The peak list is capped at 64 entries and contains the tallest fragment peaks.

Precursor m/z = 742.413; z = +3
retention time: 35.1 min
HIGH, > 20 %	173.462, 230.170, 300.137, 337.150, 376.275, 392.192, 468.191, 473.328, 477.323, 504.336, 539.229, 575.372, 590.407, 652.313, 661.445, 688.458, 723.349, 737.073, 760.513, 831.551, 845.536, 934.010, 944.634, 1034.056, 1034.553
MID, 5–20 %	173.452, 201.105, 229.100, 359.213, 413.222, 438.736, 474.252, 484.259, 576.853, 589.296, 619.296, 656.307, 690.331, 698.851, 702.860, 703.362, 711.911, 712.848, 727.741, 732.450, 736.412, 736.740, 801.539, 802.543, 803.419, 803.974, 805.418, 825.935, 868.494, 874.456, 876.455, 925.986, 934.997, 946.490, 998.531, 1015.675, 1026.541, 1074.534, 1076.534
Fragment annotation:
y1 +K(+229.16)	376.275
y2 +Q	504.336
y3 +A	575.372
y4 +L	688.458
y5 +L	801.539
y11++	711.911
y13++ +AL	803.974
y14++ +E	868.494
y15++ +M	934.010
b1 +(+229.16)-E	359.213
b3 +ME	619.296
b4 +A	690.331
b5 +L	803.419
b6 +A	874.456
parent-H2O+++	736.412
parent-NH3+++	736.740
intact tag	230.170
parent-NH3+++ 13C	737.073
Possible peptides:
1) (+229.16)-EMEALAAETNLLLAQK(+229.16) with a sodium ion in place of a proton (+21.982 Da); the site is not settled: 0.90
Protein match: Tektin-4 (TEKT4, Q8WW24)
Protein positions: 108-123
Organism: Homo sapiens

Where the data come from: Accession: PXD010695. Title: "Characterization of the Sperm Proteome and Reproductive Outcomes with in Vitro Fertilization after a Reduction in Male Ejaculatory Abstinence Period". Sample from Homo sapiens. Sample conditions: material: sperm from semen; clinical group: normal. The proteins underwent trypsin digestion. Fragmentation was carried out by HCD, with Orbitrap Fusion as the instrument.